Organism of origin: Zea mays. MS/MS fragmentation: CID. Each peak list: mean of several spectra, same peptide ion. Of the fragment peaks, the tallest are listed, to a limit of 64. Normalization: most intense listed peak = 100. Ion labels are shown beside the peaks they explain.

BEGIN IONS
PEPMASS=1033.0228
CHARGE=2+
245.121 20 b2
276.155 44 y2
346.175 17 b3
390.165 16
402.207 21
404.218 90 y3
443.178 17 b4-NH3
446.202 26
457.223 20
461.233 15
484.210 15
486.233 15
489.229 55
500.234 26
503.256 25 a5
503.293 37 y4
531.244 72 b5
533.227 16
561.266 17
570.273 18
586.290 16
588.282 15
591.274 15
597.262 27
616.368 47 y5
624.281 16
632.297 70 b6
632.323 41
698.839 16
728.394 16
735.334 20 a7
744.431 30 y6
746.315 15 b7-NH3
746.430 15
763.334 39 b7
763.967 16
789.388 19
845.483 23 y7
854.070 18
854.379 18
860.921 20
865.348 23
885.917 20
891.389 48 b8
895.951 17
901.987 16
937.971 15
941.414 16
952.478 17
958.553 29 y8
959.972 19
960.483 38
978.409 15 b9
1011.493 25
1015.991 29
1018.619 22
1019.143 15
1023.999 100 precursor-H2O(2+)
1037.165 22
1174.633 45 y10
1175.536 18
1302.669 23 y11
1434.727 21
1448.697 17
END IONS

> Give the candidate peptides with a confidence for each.
FPTNATMQSEITQLVQTR
ID confidence: very high

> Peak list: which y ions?
y2, y3, y4, y5, y6, y7, y8, y10 and y11.

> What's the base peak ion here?
m/z 1023.999, ion precursor-H2O(2+), the whole peptide after loss of water.